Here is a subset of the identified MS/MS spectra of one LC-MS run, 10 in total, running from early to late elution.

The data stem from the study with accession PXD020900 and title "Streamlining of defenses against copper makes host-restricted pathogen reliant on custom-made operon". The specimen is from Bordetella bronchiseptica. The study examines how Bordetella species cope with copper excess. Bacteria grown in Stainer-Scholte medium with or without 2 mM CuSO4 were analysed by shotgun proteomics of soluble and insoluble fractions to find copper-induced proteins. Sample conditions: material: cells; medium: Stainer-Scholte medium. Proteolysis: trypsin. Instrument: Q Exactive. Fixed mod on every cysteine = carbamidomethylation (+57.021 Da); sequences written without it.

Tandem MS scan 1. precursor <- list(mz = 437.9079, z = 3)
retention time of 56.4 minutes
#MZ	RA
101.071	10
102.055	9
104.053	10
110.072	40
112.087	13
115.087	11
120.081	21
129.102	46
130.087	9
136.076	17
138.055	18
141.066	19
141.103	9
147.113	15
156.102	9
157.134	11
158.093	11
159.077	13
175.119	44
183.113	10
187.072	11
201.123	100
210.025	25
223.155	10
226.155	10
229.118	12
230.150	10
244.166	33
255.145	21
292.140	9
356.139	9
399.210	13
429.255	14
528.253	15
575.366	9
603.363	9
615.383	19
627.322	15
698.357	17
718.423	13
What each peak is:
104.053 → imm(M)
110.072 → imm(H)
129.102 → y1-18
130.087 → y1-17
147.113 → y1
201.123 → a2
226.155 → y2-18
229.118 → b2
244.166 → y2
356.139 → int AM(ox)H
615.383 → y6
Peptide candidates:
1) DLAM(ox)HIAATKPK 0.90
Probable second peptide in the scan: ADQDALAVESHR, charge 3, m/z 437.88; its peaks: y1 175.119, b2 187.072, y3 399.210, y4 528.253, y5 627.322, y6 698.357

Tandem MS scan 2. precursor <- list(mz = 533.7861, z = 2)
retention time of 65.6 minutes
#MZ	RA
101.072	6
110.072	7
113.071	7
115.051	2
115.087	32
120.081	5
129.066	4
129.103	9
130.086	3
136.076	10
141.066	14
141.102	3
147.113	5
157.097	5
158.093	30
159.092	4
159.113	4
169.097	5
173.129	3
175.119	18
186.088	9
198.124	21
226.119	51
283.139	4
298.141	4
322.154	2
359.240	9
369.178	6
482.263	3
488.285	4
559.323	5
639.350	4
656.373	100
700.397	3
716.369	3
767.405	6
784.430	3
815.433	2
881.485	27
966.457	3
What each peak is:
101.072 → imm(Q)
141.102 → int AP-28
158.093 → a2
169.097 → int AP
175.119 → y1
186.088 → b2
198.124 → int PQ-28
226.119 → int PQ
283.139 → b3
298.141 → int PAE
359.240 → y3
369.178 → int PAEA
482.263 → int PAEAL
488.285 → y4
559.323 → y5
639.350 → y6-17
656.373 → y6
767.405 → y7-17
784.430 → y7
881.485 → y8
Peptide candidates:
1) NAPQPAEALR 0.99

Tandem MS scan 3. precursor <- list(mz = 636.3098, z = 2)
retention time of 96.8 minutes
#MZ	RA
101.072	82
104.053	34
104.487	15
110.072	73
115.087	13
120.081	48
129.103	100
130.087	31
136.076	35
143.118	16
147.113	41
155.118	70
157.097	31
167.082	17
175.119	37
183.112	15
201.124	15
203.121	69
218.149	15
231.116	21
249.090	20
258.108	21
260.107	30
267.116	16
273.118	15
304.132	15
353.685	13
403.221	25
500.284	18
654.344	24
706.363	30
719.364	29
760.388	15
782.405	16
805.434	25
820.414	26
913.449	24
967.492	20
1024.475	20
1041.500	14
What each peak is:
101.072 → imm(Q)
104.053 → imm(M)
129.103 → y1-18
130.087 → y1-17
136.076 → imm(Y)
147.113 → y1
203.121 → a2
231.116 → b2
273.118 → int QGS
654.344 → y6
782.405 → y7
913.449 → y8
1024.475 → y9-17
1041.500 → y9
Peptide candidates:
1) VMQMQGSSYIK 0.99

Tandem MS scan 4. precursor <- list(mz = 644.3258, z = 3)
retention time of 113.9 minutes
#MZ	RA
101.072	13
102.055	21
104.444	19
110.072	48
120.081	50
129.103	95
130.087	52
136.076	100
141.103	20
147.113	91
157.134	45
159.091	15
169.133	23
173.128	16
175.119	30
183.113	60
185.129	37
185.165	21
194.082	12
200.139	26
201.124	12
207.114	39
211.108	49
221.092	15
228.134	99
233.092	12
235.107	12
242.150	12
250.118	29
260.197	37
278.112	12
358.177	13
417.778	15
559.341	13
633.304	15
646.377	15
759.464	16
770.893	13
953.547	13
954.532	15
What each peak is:
102.055 → imm(E)
110.072 → imm(H)
129.103 → y1-18
130.087 → y1-17
136.076 → imm(Y)
147.113 → y1
173.128 → int LS-28
183.113 → int LS-18
200.139 → a2
201.124 → int LS
211.108 → b2-17
221.092 → int YG
228.134 → b2
250.118 → int NY-28
260.197 → y2
278.112 → int NY
559.341 → y5
646.377 → y6
759.464 → y7
770.893 → y17(2+)
953.547 → y9
Peptide candidates:
1) LNYGSGGNGSAGHLSGELLK 0.90

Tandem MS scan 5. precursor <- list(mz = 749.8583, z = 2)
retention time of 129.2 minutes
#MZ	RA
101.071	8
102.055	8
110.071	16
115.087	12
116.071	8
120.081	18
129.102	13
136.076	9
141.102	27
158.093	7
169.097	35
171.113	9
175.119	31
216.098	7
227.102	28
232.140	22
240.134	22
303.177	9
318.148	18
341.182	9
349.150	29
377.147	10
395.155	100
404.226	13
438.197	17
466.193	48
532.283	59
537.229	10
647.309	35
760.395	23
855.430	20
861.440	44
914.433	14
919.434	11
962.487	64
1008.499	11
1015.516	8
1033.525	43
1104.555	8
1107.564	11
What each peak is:
101.071 → imm(Q)
102.055 → imm(E)
141.102 → int PA-28
158.093 → y1-17
169.097 → int PA
175.119 → y1
227.102 → int EP
240.134 → int PAA
303.177 → y3
341.182 → int PAAT
377.147 → b4-18
395.155 → b4
404.226 → y4
438.197 → a5
466.193 → b5
532.283 → y6
537.229 → b6
647.309 → y7
760.395 → y8
861.440 → y9
962.487 → y10
1015.516 → y11-18
1033.525 → y11
1104.555 → y12
Peptide candidates:
1) (pyro)-QGEPAATTLDGATGAR 0.95

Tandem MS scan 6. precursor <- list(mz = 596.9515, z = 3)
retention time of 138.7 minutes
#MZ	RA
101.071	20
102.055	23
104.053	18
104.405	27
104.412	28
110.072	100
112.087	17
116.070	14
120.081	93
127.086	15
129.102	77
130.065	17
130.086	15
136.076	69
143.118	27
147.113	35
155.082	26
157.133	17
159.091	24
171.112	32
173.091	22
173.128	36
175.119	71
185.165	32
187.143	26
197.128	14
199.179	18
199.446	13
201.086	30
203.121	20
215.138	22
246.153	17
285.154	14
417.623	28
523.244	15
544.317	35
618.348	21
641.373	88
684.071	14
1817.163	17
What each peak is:
101.071 → imm(Q)
102.055 → imm(E)
104.053 → imm(M)
112.087 → imm(R-17)
173.091 → a2
175.119 → y1
201.086 → b2
246.153 → y2
544.317 → y5
641.373 → y6
Peptide candidates:
1) AEIEGEM(ox)GDSLPGLQAR 0.90

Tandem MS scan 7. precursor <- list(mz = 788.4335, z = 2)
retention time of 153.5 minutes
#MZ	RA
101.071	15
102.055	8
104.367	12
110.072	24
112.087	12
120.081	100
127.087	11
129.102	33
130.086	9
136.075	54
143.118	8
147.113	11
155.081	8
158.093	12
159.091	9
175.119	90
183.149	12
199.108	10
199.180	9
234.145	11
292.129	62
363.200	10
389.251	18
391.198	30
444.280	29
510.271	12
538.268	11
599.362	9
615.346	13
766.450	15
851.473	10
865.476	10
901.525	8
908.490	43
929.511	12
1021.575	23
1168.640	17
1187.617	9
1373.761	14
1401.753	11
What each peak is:
102.055 → imm(E)
112.087 → imm(R-17)
120.081 → imm(F)
127.087 → int GP-28
155.081 → int GP
158.093 → y1-17
175.119 → y1
292.129 → b3
363.200 → a4
389.251 → y3
391.198 → b4
510.271 → a5
538.268 → b5
615.346 → y5
851.473 → y7-17
908.490 → y8-17
1021.575 → y9-17
1168.640 → y10-17
1187.617 → b11
1373.761 → a13
1401.753 → b13
Peptide candidates:
1) SGFVFIGPRPETIR 0.90

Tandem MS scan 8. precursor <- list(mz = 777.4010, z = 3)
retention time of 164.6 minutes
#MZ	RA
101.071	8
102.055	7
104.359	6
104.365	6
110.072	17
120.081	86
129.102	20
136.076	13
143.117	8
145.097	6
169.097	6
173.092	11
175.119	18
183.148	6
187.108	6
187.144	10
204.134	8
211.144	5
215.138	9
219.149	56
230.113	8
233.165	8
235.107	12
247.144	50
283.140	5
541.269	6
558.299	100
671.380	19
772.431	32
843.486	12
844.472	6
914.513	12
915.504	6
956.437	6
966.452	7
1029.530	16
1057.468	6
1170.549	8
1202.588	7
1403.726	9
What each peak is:
101.071 → imm(Q)
110.072 → imm(H)
120.081 → imm(F)
145.097 → int AT-28
169.097 → int PA
173.092 → int AT
175.119 → y1
183.148 → int LP-28
187.144 → int IT-28
211.144 → int LP
215.138 → int IT
219.149 → a2
247.144 → b2
283.140 → int PAN
541.269 → y5-17
558.299 → y5
671.380 → y6
772.431 → y7
914.513 → y9
1029.530 → y10
1202.588 → b11
1403.726 → y14
Peptide candidates:
1) VFITSQNHGFAVDAATLPANTR 0.90

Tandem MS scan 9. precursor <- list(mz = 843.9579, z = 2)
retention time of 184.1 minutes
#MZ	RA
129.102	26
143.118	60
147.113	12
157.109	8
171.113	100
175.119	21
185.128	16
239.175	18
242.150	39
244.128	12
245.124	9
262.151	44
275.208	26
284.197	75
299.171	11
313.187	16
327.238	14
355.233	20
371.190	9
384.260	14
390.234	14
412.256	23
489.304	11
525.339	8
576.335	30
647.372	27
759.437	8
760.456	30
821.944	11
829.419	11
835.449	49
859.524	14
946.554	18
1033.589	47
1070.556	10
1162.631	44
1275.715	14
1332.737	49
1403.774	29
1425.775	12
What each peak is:
157.109 → y1-18
175.119 → y1
245.124 → y2-17
262.151 → y2
829.419 → b8
835.449 → precursor-17(2+)
1070.556 → b10
1425.775 → b13
Peptide candidates:
1) RGNTGETLIQLLESR 0.90
Probable second peptide in the scan: AVLAGLESSVLASVDKK, charge 2, m/z 843.99; its peaks: y1 147.113, b2 171.113, y2 275.208, b3 284.197, b4 355.233, y3 390.234, b5 412.256, y4 489.304, b6 525.339, y5 576.335, y6 647.372, y7 760.456, y8 859.524, y9 946.554, y10 1033.589, y11 1162.631, y12 1275.715, y13 1332.737, y14 1403.774

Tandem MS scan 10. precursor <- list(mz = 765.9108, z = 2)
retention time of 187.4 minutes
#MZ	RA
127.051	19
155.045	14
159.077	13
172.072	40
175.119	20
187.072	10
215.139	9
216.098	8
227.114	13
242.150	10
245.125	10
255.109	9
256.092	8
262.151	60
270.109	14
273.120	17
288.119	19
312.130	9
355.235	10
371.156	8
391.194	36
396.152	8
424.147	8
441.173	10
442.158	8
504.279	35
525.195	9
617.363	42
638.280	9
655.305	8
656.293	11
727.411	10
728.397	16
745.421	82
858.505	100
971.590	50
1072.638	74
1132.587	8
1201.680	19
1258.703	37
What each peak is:
155.045 → b2-17
159.077 → int TG
172.072 → b2
175.119 → y1
187.072 → int GE
215.139 → int TL
216.098 → int NT
242.150 → int IQ
245.125 → a3
255.109 → b3-18
256.092 → b3-17
262.151 → y2
270.109 → int TGE-18
273.120 → b3
288.119 → int TGE
312.130 → b4-18
355.235 → int LIQ
391.194 → y3
441.173 → b5-18
442.158 → b5-17
504.279 → y4
617.363 → y5
655.305 → b7-18
656.293 → b7-17
727.411 → y6-18
728.397 → y6-17
745.421 → y6
858.505 → y7
971.590 → y8
1072.638 → y9
1201.680 → y10
1258.703 → y11
Peptide candidates:
1) GNTGETLIQLLESR 0.99